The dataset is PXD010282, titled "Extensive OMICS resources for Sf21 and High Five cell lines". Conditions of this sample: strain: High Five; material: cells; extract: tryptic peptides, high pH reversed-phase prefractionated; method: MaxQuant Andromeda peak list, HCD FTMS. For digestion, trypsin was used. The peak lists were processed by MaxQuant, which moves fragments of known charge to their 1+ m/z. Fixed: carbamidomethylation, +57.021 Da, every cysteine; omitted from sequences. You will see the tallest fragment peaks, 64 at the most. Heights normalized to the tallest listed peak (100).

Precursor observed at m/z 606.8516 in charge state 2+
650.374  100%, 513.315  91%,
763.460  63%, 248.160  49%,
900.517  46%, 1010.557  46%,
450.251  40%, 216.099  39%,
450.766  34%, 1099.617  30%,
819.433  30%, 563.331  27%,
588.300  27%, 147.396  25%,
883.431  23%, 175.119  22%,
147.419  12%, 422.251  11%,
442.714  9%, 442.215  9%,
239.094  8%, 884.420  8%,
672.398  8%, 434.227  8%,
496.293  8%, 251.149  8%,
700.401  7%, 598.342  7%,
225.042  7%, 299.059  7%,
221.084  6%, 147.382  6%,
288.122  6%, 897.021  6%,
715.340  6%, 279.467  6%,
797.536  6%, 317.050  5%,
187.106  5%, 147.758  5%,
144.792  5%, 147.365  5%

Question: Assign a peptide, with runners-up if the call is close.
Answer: IAQHLHPQIR 99%

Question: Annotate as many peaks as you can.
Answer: y1 (175.12), int HL (251.15), a4 (422.25), b4 (450.25), y7++ (450.77), y4-NH3 (496.29), y4 (513.32), b5 (563.33), parent-NH3++ (598.34), y5 (650.37), y6 (763.46), y7 (900.52), y9 (1099.62)

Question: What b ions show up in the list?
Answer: b4 and b5.

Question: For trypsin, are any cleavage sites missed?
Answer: Count: 0.